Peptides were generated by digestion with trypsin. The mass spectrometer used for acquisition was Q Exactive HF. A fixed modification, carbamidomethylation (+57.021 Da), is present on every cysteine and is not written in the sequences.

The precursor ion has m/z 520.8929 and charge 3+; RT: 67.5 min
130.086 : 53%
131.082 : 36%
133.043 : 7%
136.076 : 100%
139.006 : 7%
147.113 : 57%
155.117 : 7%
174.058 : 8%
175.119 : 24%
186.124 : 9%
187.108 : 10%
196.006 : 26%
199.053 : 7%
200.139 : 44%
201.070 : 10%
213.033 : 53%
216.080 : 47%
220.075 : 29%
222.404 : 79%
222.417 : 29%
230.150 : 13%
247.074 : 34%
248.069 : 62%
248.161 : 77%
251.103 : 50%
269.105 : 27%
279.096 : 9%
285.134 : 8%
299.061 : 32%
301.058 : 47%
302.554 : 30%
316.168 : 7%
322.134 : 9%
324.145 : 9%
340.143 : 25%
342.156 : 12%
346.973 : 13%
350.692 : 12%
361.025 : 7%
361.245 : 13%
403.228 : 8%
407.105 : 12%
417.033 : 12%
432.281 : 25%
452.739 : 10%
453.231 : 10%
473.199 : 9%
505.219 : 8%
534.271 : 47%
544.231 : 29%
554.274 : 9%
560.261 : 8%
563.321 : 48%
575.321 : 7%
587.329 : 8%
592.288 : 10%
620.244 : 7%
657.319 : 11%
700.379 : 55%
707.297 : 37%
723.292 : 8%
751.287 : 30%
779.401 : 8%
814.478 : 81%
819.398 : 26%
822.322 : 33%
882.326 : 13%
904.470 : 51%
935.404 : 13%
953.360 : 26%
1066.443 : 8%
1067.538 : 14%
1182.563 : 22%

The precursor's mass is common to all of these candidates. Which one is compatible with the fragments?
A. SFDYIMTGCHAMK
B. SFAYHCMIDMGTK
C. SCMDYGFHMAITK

Which one? C, SCMDYGFHMAITK.

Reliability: firm, 99%
Ion assignments: immonium Y at 136.076, y2 at 248.161, b2 at 248.069, y1 at 147.113, y6 at 700.379, y1-NH3 at 130.086, y8 at 904.470, y5 at 563.321, y9++ at 534.271, a2 at 220.075, y4 at 432.281, int(HMA) at 340.143, y10 at 1182.563, y9 at 1067.538, y2-H2O at 230.150, y3 at 361.245, int(GFH) at 342.156, y6++ at 350.692, int(CMD) at 407.105, y8++ at 452.739, int(HMAI) at 453.231, int(GFHM) at 473.199, int(YGFH) at 505.219, int(MAI) at 316.168, immonium C(cam) at 133.043